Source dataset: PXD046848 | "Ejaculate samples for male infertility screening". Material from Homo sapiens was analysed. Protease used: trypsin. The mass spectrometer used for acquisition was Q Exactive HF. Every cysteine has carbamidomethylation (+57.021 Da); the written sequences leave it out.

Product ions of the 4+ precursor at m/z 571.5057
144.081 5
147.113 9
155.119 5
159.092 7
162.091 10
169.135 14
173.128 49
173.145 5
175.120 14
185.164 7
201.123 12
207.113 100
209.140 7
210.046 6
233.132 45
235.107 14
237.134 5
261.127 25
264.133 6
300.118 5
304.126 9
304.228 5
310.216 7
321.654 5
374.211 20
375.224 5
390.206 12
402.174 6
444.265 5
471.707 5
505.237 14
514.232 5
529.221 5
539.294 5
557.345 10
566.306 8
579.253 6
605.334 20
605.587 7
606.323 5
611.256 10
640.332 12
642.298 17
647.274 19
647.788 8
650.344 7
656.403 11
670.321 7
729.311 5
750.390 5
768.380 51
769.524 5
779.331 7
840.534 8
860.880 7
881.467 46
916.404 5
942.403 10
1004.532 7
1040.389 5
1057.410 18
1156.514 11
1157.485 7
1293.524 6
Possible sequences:
#1 SFSIQYTYHVDANDHDQSR (secure, 99%)
Calculated mass: 2281.9988 Da; Error: -2.2 ppm; From protein: Semenogelin-1 (SEMG1, P04279); Taxon: Homo sapiens; Order taken from the database: S1-F2, S3-Q5, T7-Y8, A12-D14, Q17-S18
Ion assignments:
- 207.113: a2
- 647.274: y11^2
- 1057.410: y9
- 642.298: y5
- 235.107: b2
- 175.120: y1
- 505.237: y4
- 390.206: y3
- 1156.514: y10
- 942.403: y8
- 304.126: b3-H2O
- 779.331: y13^2
- 860.880: y14^2
- 471.707: y8^2
- 529.221: y9^2
- 321.654: y5^2
- 1040.389: y9-NH3